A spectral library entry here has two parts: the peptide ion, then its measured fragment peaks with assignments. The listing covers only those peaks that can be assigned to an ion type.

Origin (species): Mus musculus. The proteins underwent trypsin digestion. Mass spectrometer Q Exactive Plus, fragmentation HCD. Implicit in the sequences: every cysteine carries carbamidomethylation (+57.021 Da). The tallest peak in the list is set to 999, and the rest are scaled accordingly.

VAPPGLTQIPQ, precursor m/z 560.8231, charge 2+
84.045 48 Q-NH3 immonium
86.097 318 L/I immonium
101.071 56 Q immonium
130.050 34 y1-NH3
147.076 186 y1
171.112 26 b2
197.128 32 int(LT-H2O)
215.139 63 int(LT)
227.102 62 y2-NH3
230.113 38 int(TQ)
244.129 999 y2
337.224 33 a4
365.218 99 b4
466.266 34 int(PPGLT)
507.330 26 a6
535.327 44 b6
594.324 147 int(PPGLTQ)
764.436 30 b8
877.519 38 b9
ID confidence: 99%

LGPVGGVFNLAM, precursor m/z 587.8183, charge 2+
86.097 999 L/I immonium
87.056 100 N immonium
104.053 211 M immonium
120.081 450 F immonium
150.058 674 y1
169.134 137 int(PV-CO)
197.128 47 int(PV)
221.095 249 y2
228.134 54 int(NL)
254.150 62 int(GPV)
262.118 145 int(FN)
268.166 72 b3
339.240 108 a4
367.234 79 b4
375.203 51 int(FNL)
410.240 74 int(PVGGV)
481.277 49 b6
552.352 74 a7
557.308 48 int(PVGGVF)
580.345 145 b7
727.412 93 b8
824.432 270 b9-NH3
841.456 263 b9
954.540 67 b10
ID confidence: 99%

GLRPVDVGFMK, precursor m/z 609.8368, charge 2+
86.097 999 L/I immonium
104.053 292 M immonium
120.081 622 F immonium
129.102 719 y1-H2O
130.086 284 y1-NH3
143.117 136 a2
147.112 473 y1
171.112 120 b2
197.128 135 int(PV)
278.152 237 y2
327.211 107 b3
581.310 175 y5
638.360 357 b6
794.450 379 b8
892.461 89 y8
913.523 287 a9
941.517 358 b9
1044.564 153 a10
1072.557 121 b10
ID confidence: 99%